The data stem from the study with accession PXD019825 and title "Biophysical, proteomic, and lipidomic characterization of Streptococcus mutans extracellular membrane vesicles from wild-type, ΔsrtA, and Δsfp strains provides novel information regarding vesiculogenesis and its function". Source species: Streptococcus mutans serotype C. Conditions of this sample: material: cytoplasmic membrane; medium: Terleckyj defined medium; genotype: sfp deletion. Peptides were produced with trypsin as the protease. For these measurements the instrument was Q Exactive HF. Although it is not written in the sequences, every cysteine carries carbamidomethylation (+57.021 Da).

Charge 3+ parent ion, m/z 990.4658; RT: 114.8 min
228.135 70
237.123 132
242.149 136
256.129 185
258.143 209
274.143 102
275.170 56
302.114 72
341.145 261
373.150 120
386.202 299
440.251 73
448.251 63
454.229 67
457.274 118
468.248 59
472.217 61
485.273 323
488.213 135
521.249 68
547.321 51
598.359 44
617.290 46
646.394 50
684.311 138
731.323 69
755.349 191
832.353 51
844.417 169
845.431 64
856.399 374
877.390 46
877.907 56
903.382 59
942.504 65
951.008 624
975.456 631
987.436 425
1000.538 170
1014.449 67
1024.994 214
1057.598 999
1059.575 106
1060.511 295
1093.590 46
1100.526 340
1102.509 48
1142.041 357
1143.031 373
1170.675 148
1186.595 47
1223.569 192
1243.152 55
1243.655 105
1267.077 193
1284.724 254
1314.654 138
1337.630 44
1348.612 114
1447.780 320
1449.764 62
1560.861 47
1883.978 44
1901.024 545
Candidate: TATYSYYAVPVAGSSDTLLMTAYMTNR with a sodium ion in place of a proton (+21.982 Da) (unlocalised)
ID confidence: probable
Protein's organism: Streptococcus mutans
Measured neutral mass: 2968.376 Da
Fragment assignments: 975.456: y18^2+; 987.436: y8; 856.399: y7; 1142.041: y21^2+; 1100.526: y9; 1060.511: y20^2+; 1024.994: y19^2+; 1267.077: y23^2+; 1223.569: y22^2+; 755.349: y6; 256.129: b3-H2O; 684.311: y5; 1314.654: y11; 1348.612: y24^2+; 274.143: b3; 228.135: int VAG; 521.249: y4; 903.382: b8-H2O; 832.353: b7-H2O; 877.390: y16^2+